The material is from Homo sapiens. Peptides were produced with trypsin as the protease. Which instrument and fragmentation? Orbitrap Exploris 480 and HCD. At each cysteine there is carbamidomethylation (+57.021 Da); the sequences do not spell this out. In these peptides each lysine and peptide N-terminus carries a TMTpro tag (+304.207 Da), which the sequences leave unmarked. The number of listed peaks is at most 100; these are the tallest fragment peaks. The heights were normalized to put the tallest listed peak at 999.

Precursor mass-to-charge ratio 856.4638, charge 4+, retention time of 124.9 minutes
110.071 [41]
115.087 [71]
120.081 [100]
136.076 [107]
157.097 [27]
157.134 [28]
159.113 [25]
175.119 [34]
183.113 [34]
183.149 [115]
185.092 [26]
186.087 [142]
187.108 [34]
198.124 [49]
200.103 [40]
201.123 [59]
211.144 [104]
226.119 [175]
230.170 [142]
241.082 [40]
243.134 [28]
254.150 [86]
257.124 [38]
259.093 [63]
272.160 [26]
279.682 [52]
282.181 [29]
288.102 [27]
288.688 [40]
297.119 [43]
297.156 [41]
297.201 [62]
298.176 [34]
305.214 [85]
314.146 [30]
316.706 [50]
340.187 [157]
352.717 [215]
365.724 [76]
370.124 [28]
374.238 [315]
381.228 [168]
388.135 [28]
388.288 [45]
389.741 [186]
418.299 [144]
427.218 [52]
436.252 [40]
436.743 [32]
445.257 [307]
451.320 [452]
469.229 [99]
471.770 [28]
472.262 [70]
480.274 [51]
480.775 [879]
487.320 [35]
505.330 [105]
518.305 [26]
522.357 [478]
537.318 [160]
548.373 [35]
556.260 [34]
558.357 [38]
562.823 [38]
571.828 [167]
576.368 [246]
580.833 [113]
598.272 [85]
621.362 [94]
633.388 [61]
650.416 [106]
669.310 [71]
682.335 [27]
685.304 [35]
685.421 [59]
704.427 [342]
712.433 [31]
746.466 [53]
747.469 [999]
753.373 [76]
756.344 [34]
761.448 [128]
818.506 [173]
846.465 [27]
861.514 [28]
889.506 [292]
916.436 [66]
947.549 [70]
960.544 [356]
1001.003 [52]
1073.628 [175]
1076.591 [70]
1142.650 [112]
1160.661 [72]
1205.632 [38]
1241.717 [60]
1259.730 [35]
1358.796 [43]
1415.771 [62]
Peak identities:
451.320 → y1 +K
522.357 → y2 +A
650.416 → y3 +Q
747.469 → y4 +P
374.238 → y4^2
818.506 → y5 +A
947.549 → y6 +E
1076.591 → y7 +E
1205.632 → y8 +E
1415.771 → y10 +PL
418.299 → b1 +L
505.330 → b2 +S
576.368 → b3 +A
704.427 → b4 +Q
761.448 → b5 +G
889.506 → b6 +Q
960.544 → b7 +A
1073.628 → b8 +I
1160.661 → b9 +S
1259.730 → b10 +V
1358.796 → b11 +V
633.388 → y3-NH3
365.724 → y4-NH3^2
487.320 → b2-H2O
558.357 → b3-H2O
1142.650 → b9-H2O
1241.717 → b10-H2O
548.373 → a3
861.514 → a6
157.097 → internal-VG
159.113 → internal-SV-CO
183.113 → internal-IS-H2O
183.149 → internal-PL-CO
185.092 → internal-SP
186.087 → internal-QG
187.108 → internal-SV
198.124 → internal-PQ-CO
200.103 → internal-AQ
201.123 → internal-IS
211.144 → internal-PL
226.119 → internal-PQ
241.082 → internal-EE-H2O
243.134 → internal-LE
254.150 → internal-AIS-H2O
257.124 → internal-AQG
259.093 → internal-EE
272.160 → internal-AIS
297.156 → internal-APQ
298.176 → internal-SPL
314.146 → internal-QGQ
340.187 → internal-PLE
370.124 → internal-EEE-H2O
388.135 → internal-EEE
427.218 → internal-SPLE
469.229 → internal-PLEE
598.272 → internal-PLEEE
669.310 → internal-PLEEEA
305.214 → intact tag
Peptide: LSAQGQAISVVGSLSSMSPLEEEAPQAK (confidence 99%)
Mods: only the fixed ones
Chemical formula: C135[13C]14H250N34[15N]4O50S
Precursor mass error: +0.0 ppm
Share of listed intensity explained: 64%
Bonds covered: 20 of 27
From protein: Symplekin (SYMPK, Q92797)
Location: 493-520
Neutral mass: 3421.826 Da
Order not fixed by the main ion series: G12-S18, P19-L20